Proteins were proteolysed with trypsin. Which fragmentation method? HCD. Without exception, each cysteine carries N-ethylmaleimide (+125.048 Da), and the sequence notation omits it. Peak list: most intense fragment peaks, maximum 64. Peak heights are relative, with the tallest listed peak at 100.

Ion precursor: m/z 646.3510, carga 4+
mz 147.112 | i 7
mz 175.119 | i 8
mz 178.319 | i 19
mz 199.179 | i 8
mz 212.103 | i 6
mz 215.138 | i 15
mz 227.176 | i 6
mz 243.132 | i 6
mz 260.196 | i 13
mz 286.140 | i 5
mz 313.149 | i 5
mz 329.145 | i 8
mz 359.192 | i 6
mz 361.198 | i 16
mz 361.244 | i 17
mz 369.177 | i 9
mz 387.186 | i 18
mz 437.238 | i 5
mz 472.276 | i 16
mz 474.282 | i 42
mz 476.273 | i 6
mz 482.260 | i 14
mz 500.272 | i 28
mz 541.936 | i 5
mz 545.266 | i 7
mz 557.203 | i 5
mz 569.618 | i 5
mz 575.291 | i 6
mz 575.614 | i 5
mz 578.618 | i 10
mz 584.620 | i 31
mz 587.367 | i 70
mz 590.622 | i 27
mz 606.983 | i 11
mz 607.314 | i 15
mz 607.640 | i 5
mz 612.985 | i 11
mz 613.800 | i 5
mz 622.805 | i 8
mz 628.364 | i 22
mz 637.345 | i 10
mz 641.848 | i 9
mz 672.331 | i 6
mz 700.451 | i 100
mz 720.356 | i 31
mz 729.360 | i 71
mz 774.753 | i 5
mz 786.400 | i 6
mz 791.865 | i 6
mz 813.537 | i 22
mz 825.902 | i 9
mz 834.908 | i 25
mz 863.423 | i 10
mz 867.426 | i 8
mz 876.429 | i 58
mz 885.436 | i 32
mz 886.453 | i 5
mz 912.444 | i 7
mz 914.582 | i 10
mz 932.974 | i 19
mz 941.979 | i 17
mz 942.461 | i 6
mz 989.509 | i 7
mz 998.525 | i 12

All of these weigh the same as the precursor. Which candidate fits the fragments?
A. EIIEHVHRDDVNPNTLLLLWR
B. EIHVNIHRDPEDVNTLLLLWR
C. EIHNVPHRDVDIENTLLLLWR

EIIEHVHRDDVNPNTLLLLWR, option A. The b and y ions that match come to 16 for A, 14 for B and 13 for C.

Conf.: 99%
Interpreted peaks: 175.12 y1 | 199.18 internal-II-28 | 212.10 internal-NP | 215.14 a2 | 227.18 internal-II | 243.13 b2 | 313.15 internal-PNT | 329.15 internal-DVN | 361.20 y2 | 474.28 y3 | 587.37 y4 | 590.62 b15(3+) | 613.80 b10-18(2+) | 622.81 b10(2+) | 641.85 precursor-18(4+) | 672.33 b11(2+) | 700.45 y5 | 720.36 b12-18(2+) | 729.36 b12(2+) | 813.54 y6 | 825.90 b14-18(2+) | 834.91 b14(2+) | 876.43 b15-18(2+) | 885.44 b15(2+) | 914.58 y7 | 932.97 b16-18(2+) | 941.98 b16(2+) | 989.51 b17-18(2+) | 998.53 b17(2+)